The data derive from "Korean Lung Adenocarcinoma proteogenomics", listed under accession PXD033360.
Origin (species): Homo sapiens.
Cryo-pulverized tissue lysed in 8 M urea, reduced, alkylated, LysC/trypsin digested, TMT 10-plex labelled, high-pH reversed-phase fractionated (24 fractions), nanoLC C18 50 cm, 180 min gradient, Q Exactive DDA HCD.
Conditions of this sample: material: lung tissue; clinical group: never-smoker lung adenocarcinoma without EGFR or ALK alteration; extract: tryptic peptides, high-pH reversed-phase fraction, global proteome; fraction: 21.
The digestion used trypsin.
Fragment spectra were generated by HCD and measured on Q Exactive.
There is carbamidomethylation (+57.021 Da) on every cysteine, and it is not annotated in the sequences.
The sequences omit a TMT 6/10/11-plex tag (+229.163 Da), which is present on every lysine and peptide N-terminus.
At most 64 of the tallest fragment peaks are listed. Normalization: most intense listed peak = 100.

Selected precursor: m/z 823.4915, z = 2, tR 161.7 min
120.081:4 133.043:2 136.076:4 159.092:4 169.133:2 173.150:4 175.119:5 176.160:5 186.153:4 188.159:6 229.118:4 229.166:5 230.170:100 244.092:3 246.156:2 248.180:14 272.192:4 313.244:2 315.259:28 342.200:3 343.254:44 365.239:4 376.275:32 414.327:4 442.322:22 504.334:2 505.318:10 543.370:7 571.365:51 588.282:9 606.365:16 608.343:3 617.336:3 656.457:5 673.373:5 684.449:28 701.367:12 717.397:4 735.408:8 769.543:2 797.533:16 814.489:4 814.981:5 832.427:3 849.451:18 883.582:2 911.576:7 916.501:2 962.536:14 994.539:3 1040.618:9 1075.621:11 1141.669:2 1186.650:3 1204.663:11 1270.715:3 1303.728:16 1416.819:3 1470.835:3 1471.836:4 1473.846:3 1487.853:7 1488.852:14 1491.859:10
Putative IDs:
1. IVELLNETEK (99%)
Mods: only the fixed ones
Backbone bonds with an ion: 9 of 9
Observed mass: 1644.968 Da
Order taken from the database: none
Matched peaks:
229.118	internal VE
230.170	whole tag
244.092	internal NE
315.259	a1
342.200	internal VEL
343.254	b1
376.275	y1
414.327	a2
442.322	b2
505.318	y2
543.370	a3
571.365	b3
606.365	y3
656.457	a4
684.449	b4
717.397	y4-18
735.408	y4
769.543	a5
797.533	b5
814.489	precursor-18^2
814.981	precursor-17^2
832.427	y5-17
849.451	y5
883.582	a6
911.576	b6
962.536	y6
1040.618	b7
1075.621	y7
1141.669	b8
1186.650	y8-18
1204.663	y8
1270.715	b9
1303.728	y9